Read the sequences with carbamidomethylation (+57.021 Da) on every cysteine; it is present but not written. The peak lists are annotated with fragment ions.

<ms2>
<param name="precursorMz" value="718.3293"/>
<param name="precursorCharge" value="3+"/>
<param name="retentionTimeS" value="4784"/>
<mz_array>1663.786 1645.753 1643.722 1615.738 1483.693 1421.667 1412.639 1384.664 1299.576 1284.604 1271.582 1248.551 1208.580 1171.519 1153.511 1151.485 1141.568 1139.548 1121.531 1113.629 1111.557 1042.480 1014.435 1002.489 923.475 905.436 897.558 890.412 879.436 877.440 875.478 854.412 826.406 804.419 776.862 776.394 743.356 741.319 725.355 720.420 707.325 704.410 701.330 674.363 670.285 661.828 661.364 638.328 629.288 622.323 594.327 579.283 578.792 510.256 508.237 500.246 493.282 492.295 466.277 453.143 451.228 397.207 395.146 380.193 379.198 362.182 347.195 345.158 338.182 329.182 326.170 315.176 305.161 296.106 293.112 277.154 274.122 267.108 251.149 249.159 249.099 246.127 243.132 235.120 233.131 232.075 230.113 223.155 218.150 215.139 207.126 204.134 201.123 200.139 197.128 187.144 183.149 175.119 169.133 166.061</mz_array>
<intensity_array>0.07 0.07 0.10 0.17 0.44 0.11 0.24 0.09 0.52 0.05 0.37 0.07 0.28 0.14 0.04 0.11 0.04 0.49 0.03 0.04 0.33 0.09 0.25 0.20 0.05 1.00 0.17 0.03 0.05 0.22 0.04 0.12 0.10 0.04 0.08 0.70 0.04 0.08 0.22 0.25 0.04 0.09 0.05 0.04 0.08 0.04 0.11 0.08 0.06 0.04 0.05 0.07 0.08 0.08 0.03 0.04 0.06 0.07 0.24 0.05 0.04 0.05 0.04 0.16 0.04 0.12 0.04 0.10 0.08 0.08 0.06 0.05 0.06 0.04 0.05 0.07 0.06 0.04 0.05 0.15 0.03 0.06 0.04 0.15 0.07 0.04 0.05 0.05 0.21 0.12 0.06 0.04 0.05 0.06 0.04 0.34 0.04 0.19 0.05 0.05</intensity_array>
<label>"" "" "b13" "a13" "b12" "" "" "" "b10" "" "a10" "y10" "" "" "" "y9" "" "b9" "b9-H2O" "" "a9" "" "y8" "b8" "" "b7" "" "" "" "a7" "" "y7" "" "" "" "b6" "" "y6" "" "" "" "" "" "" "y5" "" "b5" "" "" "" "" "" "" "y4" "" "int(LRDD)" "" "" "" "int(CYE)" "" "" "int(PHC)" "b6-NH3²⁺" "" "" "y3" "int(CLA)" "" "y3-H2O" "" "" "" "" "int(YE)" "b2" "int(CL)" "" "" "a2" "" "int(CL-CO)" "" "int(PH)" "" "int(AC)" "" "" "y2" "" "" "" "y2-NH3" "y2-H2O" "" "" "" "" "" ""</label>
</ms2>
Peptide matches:
  YILRDDEPHCLACYEAK 99%
Modified residues: only the fixed ones
Calculated monoisotopic mass: 2151.9718 Da
Precursor mass error: -2.6 ppm
Matched intensity: 57%
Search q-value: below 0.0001
Residues whose order the peaks leave open: Y1-I2, L3-D5, A16-K17

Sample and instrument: This one is from Schistosoma mansoni. The sample: material: male head; time: adult, 45 days after mouse infection; sex: male. Digestion: trypsin.